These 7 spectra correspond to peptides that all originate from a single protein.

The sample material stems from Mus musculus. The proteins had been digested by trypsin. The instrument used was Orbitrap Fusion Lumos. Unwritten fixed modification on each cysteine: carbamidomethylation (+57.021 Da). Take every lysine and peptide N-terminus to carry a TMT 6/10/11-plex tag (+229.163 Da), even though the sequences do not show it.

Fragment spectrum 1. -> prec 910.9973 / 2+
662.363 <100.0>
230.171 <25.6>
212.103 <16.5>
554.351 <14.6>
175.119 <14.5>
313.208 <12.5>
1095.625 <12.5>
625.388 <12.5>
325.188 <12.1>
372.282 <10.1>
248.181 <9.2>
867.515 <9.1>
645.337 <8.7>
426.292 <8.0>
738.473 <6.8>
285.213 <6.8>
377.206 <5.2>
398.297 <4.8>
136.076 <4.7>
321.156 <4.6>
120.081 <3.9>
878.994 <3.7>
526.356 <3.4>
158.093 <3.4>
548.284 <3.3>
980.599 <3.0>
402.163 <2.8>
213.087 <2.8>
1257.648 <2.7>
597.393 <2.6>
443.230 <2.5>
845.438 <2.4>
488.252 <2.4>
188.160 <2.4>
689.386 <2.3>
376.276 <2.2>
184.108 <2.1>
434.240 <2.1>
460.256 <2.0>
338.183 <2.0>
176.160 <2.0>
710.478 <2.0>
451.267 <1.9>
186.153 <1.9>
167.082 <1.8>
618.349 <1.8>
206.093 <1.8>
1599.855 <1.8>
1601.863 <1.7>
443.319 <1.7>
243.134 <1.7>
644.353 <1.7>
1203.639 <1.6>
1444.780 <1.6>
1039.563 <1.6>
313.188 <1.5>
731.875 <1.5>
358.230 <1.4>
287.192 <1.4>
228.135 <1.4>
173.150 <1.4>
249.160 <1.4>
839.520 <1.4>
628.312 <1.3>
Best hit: M[+15.9949]IQALELDPNLYR
Confidence in the match: 0.99
Explained peaks:
ion	m/z
Imm-Y	136.076
y1-NH3+	158.093
y1+	175.119
int(PN-CO)	184.108
int(PN)	212.103
int(DP)	213.087
int(NL)	228.135
whole tag	230.171
int(LE)	243.134
int(IQA)	313.188
y2-NH3+	321.156
int(PNL)	325.188
y2+	338.183
b1+	377.206
b2-CH4SO+	426.292
y3-NH3+	434.240
y3+	451.267
int(PNLY)	488.252
y4-NH3+	548.284
b3-CH4SO+	554.351
b3+	618.349
b4-CH4SO+	625.388
y5-NH3+	645.337
y5+	662.363
b4+	689.386
b5-CH4SO+	738.473
b6-CH4SO+	867.515
precursor-CH4SO++	878.994
b7-CH4SO+	980.599
b8-CH4SO+	1095.625
y10+	1203.639
y12+	1444.780

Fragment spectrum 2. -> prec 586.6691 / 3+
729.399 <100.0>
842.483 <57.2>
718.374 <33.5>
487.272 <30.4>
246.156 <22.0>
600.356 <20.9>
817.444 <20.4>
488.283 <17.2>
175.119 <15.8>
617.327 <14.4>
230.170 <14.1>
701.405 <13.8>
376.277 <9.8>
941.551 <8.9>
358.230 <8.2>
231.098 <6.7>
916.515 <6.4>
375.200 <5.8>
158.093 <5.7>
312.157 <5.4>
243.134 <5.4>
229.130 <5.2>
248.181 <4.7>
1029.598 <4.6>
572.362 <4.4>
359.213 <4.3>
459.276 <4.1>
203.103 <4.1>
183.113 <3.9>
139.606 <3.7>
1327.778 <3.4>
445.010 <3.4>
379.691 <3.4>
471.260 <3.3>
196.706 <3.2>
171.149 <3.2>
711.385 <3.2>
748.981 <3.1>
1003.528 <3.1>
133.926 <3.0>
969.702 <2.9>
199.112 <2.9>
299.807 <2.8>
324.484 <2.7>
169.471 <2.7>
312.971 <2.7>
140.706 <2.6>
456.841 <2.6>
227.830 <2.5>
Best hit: QELELVVTELEAR
Confidence in the match: 0.99
Explained peaks:
ion	m/z
y1-NH3+	158.093
y1+	175.119
int(TE-CO)	203.103
y2-NH3+	229.130
whole tag	230.170
int(TE)	231.098
int(EL)	243.134
y2+	246.156
b1+	358.230
y3+	375.200
a2+	459.276
y4-NH3+	471.260
b2+	487.272
y4+	488.283
a3+	572.362
b3+	600.356
y5+	617.327
a4+	701.405
b4-H2O+	711.385
y6+	718.374
b4+	729.399
y7+	817.444
b5+	842.483
y8+	916.515
b6+	941.551
y9+	1029.598

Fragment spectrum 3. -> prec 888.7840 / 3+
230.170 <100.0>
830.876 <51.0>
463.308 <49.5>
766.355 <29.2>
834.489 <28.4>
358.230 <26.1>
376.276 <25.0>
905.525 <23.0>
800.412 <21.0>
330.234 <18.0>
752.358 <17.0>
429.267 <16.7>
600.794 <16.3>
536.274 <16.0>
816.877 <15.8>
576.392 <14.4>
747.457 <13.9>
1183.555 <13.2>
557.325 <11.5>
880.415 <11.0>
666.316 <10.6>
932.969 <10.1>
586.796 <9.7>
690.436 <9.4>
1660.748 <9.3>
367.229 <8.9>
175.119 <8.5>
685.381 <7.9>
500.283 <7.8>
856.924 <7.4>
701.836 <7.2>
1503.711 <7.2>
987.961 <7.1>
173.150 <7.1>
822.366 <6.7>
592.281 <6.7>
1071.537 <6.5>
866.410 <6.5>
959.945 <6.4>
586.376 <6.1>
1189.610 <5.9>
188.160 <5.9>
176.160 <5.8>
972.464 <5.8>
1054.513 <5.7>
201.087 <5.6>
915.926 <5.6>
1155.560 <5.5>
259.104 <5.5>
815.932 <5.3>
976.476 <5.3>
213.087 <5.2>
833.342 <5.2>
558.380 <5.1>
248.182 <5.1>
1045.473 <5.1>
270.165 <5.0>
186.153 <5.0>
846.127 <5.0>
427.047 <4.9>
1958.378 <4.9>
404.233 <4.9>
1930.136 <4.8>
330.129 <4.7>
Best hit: QAQQDRDEMAEEVASGNLSK
Confidence in the match: 0.99
Explained peaks:
ion	m/z
int(AE)	201.087
whole tag	230.170
int(SGN)	259.104
int(AEE)	330.129
a1+	330.234
b1+	358.230
y1+	376.276
b2+	429.267
y2+	463.308
b7++	536.274
b3+	557.325
y3-H2O+	558.380
y3+	576.392
b8-NH3++	592.281
b8++	600.794
b9++	666.316
b4+	685.381
y4+	690.436
b10++	701.836
y5+	747.457
b11++	766.355
b5+	800.412
b12-NH3++	822.366
b12++	830.876
y6+	834.489
b13++	880.415
y7+	905.525
b14++	915.926
y15++	932.969
b16++	987.961
y17++	1054.513
b7+	1071.537
b8-NH3+	1183.555
b12+	1660.748

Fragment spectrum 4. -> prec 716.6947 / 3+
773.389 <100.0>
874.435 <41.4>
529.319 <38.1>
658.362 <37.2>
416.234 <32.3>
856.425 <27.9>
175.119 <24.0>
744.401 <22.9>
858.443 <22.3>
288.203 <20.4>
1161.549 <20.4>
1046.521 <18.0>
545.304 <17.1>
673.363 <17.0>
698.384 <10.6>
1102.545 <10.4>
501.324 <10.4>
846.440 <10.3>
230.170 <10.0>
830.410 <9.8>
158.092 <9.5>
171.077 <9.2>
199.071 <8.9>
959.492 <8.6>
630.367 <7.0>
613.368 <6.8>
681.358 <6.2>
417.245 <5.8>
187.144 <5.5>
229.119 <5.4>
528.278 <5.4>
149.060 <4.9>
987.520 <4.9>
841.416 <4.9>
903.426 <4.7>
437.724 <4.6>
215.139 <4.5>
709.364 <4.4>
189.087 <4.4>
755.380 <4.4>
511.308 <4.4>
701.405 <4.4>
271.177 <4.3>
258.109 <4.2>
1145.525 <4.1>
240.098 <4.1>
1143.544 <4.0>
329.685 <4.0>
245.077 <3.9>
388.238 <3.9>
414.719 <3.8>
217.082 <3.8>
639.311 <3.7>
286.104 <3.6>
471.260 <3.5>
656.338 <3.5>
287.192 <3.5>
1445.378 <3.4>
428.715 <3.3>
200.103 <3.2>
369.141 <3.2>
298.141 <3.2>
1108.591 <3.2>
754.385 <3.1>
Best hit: GELEDTLDSTNAQQELR
Confidence in the match: 0.99
Explained peaks:
ion	m/z
y1-NH3+	158.092
int(ST-H2O)	171.077
y1+	175.119
int(TL-CO)	187.144
int(ST)	189.087
int(DT-H2O)	199.071
int(AQ)	200.103
int(TL)	215.139
int(DT)	217.082
int(LD)	229.119
whole tag	230.170
int(QE-H2O)	240.098
int(ED)	245.077
int(QE)	258.109
y2-NH3+	271.177
b1+	287.192
y2+	288.203
a2+	388.238
b2+	416.234
y3+	417.245
a3+	501.324
b3-H2O+	511.308
y4-NH3+	528.278
b3+	529.319
y4+	545.304
a4+	630.367
y5-NH3+	656.338
b4+	658.362
y5+	673.363
y6+	744.401
b5-H2O+	755.380
b5+	773.389
y7-NH3+	841.416
a6+	846.440
b6-H2O+	856.425
y7+	858.443
b6+	874.435
y8+	959.492
b7+	987.520
y9+	1046.521
b8+	1102.545
y10-H2O+	1143.544
y10+	1161.549

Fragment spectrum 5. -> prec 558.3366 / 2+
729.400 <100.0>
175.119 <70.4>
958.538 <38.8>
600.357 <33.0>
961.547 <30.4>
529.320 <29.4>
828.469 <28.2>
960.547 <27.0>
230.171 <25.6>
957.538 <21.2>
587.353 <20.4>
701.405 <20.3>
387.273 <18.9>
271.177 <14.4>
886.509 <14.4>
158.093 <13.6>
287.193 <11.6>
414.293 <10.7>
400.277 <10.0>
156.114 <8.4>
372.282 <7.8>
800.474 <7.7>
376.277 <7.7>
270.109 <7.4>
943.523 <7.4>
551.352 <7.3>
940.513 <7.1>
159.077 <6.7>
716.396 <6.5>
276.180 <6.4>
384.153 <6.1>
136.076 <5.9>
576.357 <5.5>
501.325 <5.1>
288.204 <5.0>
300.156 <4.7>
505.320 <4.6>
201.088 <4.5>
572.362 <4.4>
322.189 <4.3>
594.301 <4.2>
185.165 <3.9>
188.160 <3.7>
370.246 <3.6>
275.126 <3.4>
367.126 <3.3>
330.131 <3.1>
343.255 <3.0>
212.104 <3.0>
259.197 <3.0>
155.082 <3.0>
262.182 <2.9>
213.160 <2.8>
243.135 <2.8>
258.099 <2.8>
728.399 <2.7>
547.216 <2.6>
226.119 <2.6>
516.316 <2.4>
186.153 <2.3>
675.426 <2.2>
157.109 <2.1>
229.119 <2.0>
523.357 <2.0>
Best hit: GLEAEVLR
Confidence in the match: 0.99
Explained peaks:
ion	m/z
y1-H2O+	157.109
y1-NH3+	158.093
y1+	175.119
int(VL-CO)	185.165
int(EA)	201.088
int(VL)	213.160
int(EV)	229.119
whole tag	230.171
int(LE)	243.135
a1+	259.197
y2-NH3+	271.177
b1+	287.193
y2+	288.204
int(AEV)	300.156
int(EAE)	330.131
y3-NH3+	370.246
a2+	372.282
y3+	387.273
b2+	400.277
a3+	501.325
y4+	516.316
b3+	529.320
a4+	572.362
y5+	587.353
b4+	600.357
a5+	701.405
y6+	716.396
b5+	729.400
a6+	800.474
b6+	828.469

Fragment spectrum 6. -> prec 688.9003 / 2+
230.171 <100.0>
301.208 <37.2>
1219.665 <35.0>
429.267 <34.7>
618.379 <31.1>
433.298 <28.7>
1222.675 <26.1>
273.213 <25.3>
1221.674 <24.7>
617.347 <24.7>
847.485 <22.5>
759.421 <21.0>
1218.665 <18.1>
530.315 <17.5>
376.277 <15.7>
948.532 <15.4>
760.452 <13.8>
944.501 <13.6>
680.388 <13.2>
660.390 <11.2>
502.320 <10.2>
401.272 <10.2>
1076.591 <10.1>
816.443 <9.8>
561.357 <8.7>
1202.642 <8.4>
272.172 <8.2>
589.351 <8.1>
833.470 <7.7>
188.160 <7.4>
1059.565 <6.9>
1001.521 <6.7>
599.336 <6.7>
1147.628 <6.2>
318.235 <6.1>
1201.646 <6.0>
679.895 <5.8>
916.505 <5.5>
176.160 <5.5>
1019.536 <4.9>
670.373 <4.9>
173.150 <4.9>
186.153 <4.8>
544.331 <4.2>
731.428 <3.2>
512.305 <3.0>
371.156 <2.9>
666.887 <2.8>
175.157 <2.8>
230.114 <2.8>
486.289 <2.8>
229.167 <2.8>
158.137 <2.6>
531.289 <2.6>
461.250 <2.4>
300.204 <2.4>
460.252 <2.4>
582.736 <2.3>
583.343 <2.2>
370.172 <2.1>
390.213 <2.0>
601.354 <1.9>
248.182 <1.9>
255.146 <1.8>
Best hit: AQTSAAGQGK
Confidence in the match: 0.99
Explained peaks:
ion	m/z
int(QT)	230.114
whole tag	230.171
a1+	273.213
b1+	301.208
y1+	376.277
a2+	401.272
b2+	429.267
y2+	433.298
a3+	502.320
b3-H2O+	512.305
b3+	530.315
y3-NH3+	544.331
y3+	561.357
a4+	589.351
b4-H2O+	599.336
y4-NH3+	601.354
b4+	617.347
y4+	618.379
b5-H2O+	670.373
precursor-H2O++	679.895
precursor-NH3++	680.388
a6+	731.428
b6+	759.421
y6+	760.452
b7+	816.443
y7+	847.485
a8+	916.505
b8+	944.501
y8+	948.532
b9+	1001.521
y9-NH3+	1059.565
y9+	1076.591

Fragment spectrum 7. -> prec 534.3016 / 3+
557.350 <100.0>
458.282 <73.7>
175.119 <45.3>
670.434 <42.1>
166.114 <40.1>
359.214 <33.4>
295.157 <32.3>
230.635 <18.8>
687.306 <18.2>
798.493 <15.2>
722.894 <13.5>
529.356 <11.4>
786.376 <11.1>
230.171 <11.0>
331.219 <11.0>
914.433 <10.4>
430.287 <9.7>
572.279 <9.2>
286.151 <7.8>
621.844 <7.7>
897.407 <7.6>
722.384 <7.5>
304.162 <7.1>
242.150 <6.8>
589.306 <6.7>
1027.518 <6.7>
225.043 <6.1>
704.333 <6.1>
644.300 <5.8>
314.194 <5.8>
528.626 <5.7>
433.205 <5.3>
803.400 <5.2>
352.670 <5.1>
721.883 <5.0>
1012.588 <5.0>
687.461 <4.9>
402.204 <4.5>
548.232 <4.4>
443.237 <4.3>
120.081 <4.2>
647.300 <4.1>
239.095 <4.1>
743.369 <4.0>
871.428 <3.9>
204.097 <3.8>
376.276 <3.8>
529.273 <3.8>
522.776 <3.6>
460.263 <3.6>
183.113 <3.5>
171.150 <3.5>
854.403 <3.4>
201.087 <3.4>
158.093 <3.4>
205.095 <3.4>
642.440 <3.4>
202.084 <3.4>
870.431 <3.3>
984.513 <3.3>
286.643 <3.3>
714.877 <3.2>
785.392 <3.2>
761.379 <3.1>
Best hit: EVVLQVDEERR
Confidence in the match: 0.99
Explained peaks:
ion	m/z
y1-NH3+	158.093
y2++	166.114
y1+	175.119
whole tag	230.171
y3++	230.635
int(LQ)	242.150
y4-H2O++	286.151
y4-NH3++	286.643
y4++	295.157
y2-NH3+	314.194
y2+	331.219
y5++	352.670
b1+	359.214
y6++	402.204
a2+	430.287
y3-NH3+	443.237
b2+	458.282
y3+	460.263
y8++	522.776
precursor-NH3+++	528.626
a3+	529.356
b3+	557.350
y4-NH3+	572.279
y4+	589.306
y10++	621.844
a4+	642.440
b4+	670.434
y5-NH3+	687.306
y5+	704.333
y6-H2O+	785.392
y6-NH3+	786.376
b5+	798.493
y6+	803.400
y7-NH3+	914.433
b7+	1012.588
y8-NH3+	1027.518

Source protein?
Myosin-14 (Myh14, Q6URW6).